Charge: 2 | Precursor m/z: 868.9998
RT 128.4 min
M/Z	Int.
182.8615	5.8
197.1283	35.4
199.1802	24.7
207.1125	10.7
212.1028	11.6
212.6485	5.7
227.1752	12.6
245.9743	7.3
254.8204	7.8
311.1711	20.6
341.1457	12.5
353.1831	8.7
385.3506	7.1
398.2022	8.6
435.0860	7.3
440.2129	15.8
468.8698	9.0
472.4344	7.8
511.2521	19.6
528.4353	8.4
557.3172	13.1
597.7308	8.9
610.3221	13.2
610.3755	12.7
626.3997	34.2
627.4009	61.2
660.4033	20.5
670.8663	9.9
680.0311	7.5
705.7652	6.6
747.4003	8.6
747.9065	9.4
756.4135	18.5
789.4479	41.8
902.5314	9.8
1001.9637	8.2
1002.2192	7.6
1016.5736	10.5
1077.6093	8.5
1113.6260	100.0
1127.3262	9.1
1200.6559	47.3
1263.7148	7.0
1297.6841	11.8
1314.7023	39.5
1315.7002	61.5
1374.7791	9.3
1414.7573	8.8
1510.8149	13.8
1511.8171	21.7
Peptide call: IIPVNSPNIESVTVVR
How sure: 0.99
PTMs: none
Molecular formula: C77H133N21O24
Calculated mass: 1735.9832 Da
Error: +1.0 ppm
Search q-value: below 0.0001
Observed mass: 1735.985 Da
Peaks accounted for: y10 1113.63 | y12 iso1 1315.70 | y11 1200.66 | y7 789.45 | y12 1314.70 | int(PV) 197.13 | a2 199.18 | y14 iso1 1511.82 | int(PVN) 311.17 | y6 660.40 | y14 1510.81 | y10++ 557.32 | b2 227.18 | y12-NH3 1297.68 | int(PN) 212.10 | y9 1016.57 | y8 902.53 | y14-NH3++ iso1 747.91 | y14-NH3++ 747.40 | int(PVNS) 398.20

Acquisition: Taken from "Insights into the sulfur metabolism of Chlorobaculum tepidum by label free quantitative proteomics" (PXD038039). Sample organism: Chlorobaculum tepidum TLS. Digestion enzyme: trypsin. Fragmented by HCD.